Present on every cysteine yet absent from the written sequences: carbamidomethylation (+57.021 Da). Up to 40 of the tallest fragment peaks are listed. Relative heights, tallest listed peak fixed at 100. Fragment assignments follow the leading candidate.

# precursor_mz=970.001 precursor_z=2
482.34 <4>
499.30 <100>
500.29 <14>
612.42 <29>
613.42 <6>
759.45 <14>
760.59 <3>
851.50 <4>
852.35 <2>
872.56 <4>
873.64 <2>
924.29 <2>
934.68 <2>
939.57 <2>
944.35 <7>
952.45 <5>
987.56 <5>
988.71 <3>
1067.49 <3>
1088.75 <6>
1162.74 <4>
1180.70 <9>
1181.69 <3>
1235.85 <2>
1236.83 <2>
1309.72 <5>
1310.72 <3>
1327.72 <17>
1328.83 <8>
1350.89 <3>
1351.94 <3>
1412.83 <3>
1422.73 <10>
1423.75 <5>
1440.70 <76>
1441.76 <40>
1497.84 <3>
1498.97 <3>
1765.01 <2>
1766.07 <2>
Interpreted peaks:
482.34: y4-NH3
499.30: y4
500.29: y4 M+1
612.42: y5
613.42: y5 M+1
759.45: y6
760.59: y6 M+1
851.50: b8
852.35: b8 M+1
872.56: y7
873.64: y7 M+1
952.45: b9
987.56: y8
988.71: y8 M+1
1067.49: b10
1088.75: y9
1180.70: b11
1181.69: b11 M+1
1235.85: y10
1309.72: b12-H2O
1310.72: b12-H2O M+1
1327.72: b12
1328.83: b12 M+1
1412.83: a13
1422.73: b13-H2O
1440.70: b13
1441.76: b13 M+1
1497.84: y12
1498.97: y12 M+1
1765.01: b16
1766.07: b16 M+1
Peptide matches:
- GAALEFDFTDLFIPQVR (prob. 0.99)
Elemental formula: C91H135N21O26
Theoretical neutral mass: 1937.9887 Da
Matched intensity: 93%
Bond coverage: 9 of 16
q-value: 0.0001
Organism: Bacillus subtilis
Precursor neutral mass: 1937.987 Da

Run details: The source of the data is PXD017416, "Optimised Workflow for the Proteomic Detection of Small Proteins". Sample: Bacillus subtilis subsp. subtilis str. 168. The sample: strain: 168 trp+; material: cells; extract: trypsin digest; method: LTQ Orbitrap Elite, CID. Proteolysis: trypsin. Fragmentation type: CID. Fragment masses are of low resolution, good to about 0.5 m/z.